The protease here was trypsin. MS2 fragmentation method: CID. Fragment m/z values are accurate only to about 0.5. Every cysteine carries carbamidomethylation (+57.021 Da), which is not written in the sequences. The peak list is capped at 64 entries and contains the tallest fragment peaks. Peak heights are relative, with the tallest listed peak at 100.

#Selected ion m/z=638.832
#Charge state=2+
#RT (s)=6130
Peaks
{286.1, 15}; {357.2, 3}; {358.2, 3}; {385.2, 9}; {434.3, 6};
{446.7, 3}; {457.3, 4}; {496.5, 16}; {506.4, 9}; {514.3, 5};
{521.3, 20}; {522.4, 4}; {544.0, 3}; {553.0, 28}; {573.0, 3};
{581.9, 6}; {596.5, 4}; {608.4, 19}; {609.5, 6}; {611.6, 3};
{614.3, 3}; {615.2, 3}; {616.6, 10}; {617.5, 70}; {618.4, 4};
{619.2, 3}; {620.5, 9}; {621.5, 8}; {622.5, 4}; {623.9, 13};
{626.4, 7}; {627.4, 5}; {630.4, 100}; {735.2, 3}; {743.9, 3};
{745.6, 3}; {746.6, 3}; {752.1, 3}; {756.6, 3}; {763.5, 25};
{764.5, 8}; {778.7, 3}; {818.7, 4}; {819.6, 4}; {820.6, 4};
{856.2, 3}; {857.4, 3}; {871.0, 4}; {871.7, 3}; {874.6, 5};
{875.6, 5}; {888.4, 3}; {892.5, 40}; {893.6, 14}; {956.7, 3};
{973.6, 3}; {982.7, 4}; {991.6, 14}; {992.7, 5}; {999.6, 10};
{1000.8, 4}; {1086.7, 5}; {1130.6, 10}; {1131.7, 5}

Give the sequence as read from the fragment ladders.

The uncharged mass of the precursor at m/z 638.832 (2+) is 1275.649 Da.

y series | from C-terminus | start H2O + H+ (19.018):
y ion 434.3: +415.3 = an open gap
y ion 521.3: +87.0 = S
y ion 763.5: +242.2 = a gap that fits E + L/I, or K/Q + N (order open)
y ion 892.5: +129.0 = E
y ion 991.6: +99.1 = V
From: last y ion; to: whole peptide (MH+); difference: 285.1 = a gap that fits E + R, or V + W (order open)

From the N-terminus, the b series, with one proton (1.007) as its origin:
b2 286.1: +285.1 = a gap that fits E + R, or V + W (order open)
b3 385.2: +99.1 = V
b4 514.3: +129.1 = E
b ion 999.6: +485.3 = an open gap
b ion 1130.6: +131.0 = M
The gap from the last b ion to the whole peptide (MH+, less water) is 128.0, which corresponds to K/Q

The complement of y 434.3 lies 156.2 from b 999.6: R

So far the sequence reads [gap 285.1]VE[gap 242.2]SRM(K/Q), with masses in place of the unread parts.

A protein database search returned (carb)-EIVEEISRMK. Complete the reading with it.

285.1: (carb)-EI, 285.132 by calculation
242.2: EI, 242.127 by calculation
The whole peptide comes to 1275.649 Da, against 1275.649 measured.

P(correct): 0.90
Peak identities:
892.5  y_7
553.0  y_9^2
763.5  y_6
521.3  y_4
496.5  y_8^2
286.1  b_2
893.6  y_7+i
991.6  y_8
999.6  b_8
1130.6  b_9
385.2  b_3
764.5  y_6+i
434.3  y_3
992.7  y_8+i
1131.7  b_9+i
874.6  y_7-H2O
514.3  b_4
1086.7  y_9-H2O
522.4  y_4+i
1000.8  b_8+i
357.2  a_3
973.6  y_8-H2O